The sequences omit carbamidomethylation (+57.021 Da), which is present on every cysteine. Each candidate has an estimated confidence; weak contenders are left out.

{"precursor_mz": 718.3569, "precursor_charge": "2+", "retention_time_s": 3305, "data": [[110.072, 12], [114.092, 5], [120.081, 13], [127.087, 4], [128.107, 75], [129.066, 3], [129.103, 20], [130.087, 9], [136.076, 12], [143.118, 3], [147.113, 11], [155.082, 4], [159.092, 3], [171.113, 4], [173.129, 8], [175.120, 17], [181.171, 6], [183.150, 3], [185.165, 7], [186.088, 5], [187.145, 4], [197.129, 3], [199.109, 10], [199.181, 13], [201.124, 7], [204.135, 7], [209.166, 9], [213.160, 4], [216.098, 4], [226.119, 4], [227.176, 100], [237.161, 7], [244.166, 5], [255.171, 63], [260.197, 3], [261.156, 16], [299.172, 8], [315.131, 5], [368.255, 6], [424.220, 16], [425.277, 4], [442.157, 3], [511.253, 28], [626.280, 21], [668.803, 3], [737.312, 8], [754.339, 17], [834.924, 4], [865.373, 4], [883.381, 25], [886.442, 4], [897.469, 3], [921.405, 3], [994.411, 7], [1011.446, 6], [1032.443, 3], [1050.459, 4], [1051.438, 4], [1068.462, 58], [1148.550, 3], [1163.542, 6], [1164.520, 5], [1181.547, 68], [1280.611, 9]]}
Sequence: [+42.0106]-IVLGQEQDSYGGK
Estimated probability: 0.99
Next best: none
Mods: acetylation on the N-terminus | Chemical formula: C62H98N16O23 | Theoretical neutral mass: 1434.6991 Da | Error: +0.1 ppm | Bond coverage: 12 of 12 | Source protein: Serum amyloid P-component (APCS, P02743) | Location: 150-162 | Species: Homo sapiens | Observed mass: 1434.699 Da
Ions assigned: 128.11 a1, 129.10 y1-H2O, 130.09 y1-NH3, 136.08 imm(Y), 143.12 internal-LG-CO, 147.11 y1, 171.11 internal-LG, 185.17 internal-VL-CO, 186.09 internal-GQ, 204.14 y2, 213.16 internal-VL, 227.18 a2, 237.16 b2-H2O, 255.17 b2, 261.16 y3, 299.17 internal-LGQ, 315.13 internal-GQE, 368.26 b3, 424.22 y4, 425.28 b4, 511.25 y5, 626.28 y6, 737.31 y7-NH3, 754.34 y7, 865.37 y8-H2O, 883.38 y8, 994.41 y9-NH3, 1011.45 y9, 1050.46 y10-H2O, 1051.44 y10-NH3, 1068.46 y10, 1163.54 y11-H2O, 1164.52 y11-NH3, 1181.55 y11, 1280.61 y12

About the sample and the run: Sampled organism(s): Homo sapiens. The sample: clinical group: histologically normal; time: adult; material: prostate; extract: SDS-PAGE gel protein fractionation; method: gel fractionation, LTQ Orbitrap Elite; fraction: 18. The digesting enzyme was trypsin. Fragmentation used: HCD.